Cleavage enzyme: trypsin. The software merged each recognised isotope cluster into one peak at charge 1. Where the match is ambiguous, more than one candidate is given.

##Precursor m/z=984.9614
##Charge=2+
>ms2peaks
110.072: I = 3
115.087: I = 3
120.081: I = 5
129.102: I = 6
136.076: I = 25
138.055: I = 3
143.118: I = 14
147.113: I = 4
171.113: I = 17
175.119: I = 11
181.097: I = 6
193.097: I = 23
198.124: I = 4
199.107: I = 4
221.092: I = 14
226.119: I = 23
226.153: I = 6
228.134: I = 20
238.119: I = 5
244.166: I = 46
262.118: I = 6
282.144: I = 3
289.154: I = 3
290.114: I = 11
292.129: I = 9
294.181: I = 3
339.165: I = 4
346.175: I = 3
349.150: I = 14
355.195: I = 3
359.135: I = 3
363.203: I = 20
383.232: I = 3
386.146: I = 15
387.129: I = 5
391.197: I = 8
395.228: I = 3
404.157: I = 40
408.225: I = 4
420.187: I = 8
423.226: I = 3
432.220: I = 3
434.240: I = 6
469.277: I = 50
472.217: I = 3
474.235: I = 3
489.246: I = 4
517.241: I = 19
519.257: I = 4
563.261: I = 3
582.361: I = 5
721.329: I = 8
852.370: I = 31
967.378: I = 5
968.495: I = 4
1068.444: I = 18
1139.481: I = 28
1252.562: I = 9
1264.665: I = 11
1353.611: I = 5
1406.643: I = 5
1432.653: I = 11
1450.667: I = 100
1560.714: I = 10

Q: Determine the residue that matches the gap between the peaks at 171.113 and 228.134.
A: They sit 57.021 apart, and that matches glycine (G) (residue mass 57.021).

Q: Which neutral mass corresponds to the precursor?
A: It is 1967.908 Da, since (m/z − 1.00728) × 2 gives that value.

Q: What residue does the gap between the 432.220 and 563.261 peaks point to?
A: That is a gap of 131.041, so it matches methionine (M) (residue mass 131.040).

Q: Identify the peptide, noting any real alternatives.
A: AVGYQPTLATDMGTMQER
Confidence in the match: confident, 99%
Also possible: none found

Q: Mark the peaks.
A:
y13 1450.67
y7 852.37
y10 1139.48
Imm-Y 136.08
int(GY-CO) 193.10
int(QP) 226.12
b3 228.13
a4 363.20
y9 1068.44
b2 171.11
int(GY) 221.09
int(GYQ) 349.15
a2 143.12
y1 175.12
y13-H2O 1432.65
y14-H2O 1560.71
y11 1252.56
int(YQ) 292.13
b4 391.20
y6 721.33
int(PT-H2O) 181.10
y12 1353.61
b5 519.26
int(PT) 199.11
int(QP-CO) 198.12
int(PTLA) 383.23
y3 432.22
y4 563.26

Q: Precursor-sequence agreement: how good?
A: Calculation gives m/z 984.9613, hence an error of +0.1 ppm.

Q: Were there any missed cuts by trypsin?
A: None.

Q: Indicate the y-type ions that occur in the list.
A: y1, y3, y4, y6, y7, y9, y10, y11, y12 and y13.